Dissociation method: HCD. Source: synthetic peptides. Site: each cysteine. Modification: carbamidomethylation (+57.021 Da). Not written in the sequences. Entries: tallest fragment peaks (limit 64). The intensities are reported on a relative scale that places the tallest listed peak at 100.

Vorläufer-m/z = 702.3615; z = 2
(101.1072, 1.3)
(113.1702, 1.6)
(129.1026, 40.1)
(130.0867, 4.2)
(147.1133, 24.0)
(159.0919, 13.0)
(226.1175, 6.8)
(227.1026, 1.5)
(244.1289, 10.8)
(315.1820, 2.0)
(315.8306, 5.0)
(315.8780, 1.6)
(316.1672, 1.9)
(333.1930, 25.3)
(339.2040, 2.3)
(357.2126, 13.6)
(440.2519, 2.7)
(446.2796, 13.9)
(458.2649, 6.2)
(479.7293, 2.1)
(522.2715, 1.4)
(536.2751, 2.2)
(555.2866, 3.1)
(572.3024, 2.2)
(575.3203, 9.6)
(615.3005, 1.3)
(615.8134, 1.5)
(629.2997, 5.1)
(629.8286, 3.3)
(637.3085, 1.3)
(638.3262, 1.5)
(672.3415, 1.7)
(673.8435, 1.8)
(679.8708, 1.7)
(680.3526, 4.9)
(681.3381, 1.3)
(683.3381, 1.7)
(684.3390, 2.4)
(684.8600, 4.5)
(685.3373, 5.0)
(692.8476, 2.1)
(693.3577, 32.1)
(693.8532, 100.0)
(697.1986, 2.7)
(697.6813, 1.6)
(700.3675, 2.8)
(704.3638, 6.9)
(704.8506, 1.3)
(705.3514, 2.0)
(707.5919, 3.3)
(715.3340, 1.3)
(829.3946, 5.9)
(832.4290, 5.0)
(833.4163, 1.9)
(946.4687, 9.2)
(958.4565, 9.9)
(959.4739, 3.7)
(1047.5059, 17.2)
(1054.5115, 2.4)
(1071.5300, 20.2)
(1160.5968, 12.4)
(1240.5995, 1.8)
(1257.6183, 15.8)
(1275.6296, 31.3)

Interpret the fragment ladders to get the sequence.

From precursor m/z 702.3615 and charge 2+, the neutral mass comes to 1402.708 Da.

From a start of water plus a proton (19.018), the y ions read from the C-terminal end:
y1 147.1133: +128.0955 = K
y2 333.1930: +186.0797 = W
y3 446.2796: +113.0866 = L/I
y4 575.3203: +129.0407 = E
y5 704.3638: +129.0435 = E
y6 832.4290: +128.0652 = Q
y7 946.4687: +114.0397 = N
y8 1047.5059: +101.0372 = T
y9 1160.5968: +113.0909 = L/I
y10 1275.6296: +115.0328 = D
MH+ exceeds the last y ion by 128.09, corresponding to K

Start at 1.007 (a proton) and follow the b series from the N-terminus:
b2 244.1289: +243.1216 = tentatively D + K, or R + S, order unknown
b3 357.2126: +113.0837 = L/I
b4 458.2649: +101.0523 = T
b5 572.3024: +114.0375 = N
b6 700.3675: +128.0651 = Q
b7 829.3946: +129.0271 = E
b8 958.4565: +129.0619 = E
b9 1071.5300: +113.0735 = L/I
b10 1257.6183: +186.0883 = W
Whole peptide (MH+, less water) minus the last b ion: 128.09 = K

For the matched peptide, KDITNQEELWK, the calculated mass is 1402.709 Da. The steps do not tell L from I, so the letters chosen there are not shown by the ladders.

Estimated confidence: firm, 99%
Identified fragments: 101.1072: a(1); 129.1026: y(1)-18; 130.0867: y(1)-17; 147.1133: y(1); 159.0919: Imm-W; 226.1175: b(2)-18; 227.1026: b(2)-17; 244.1289: b(2); 315.1820: y(2)-18; 316.1672: y(2)-17; 333.1930: y(2); 339.2040: b(3)-18; 357.2126: b(3); 440.2519: b(4)-18; 446.2796: y(3); 458.2649: b(4); 479.7293: b(8)^2; 536.2751: b(9)^2; 555.2866: b(5)-17; 572.3024: b(5); 575.3203: y(4); 629.2997: b(10)^2; 638.3262: y(10)^2; 683.3381: b(6)-17; 693.3577: p-18^2; 693.8532: p-17^2; 700.3675: b(6); 704.3638: y(5); 829.3946: b(7); 832.4290: y(6); 946.4687: y(7); 958.4565: b(8); 1047.5059: y(8); 1054.5115: b(9)-17; 1071.5300: b(9); 1160.5968: y(9); 1240.5995: b(10)-17; 1257.6183: b(10); 1275.6296: y(10)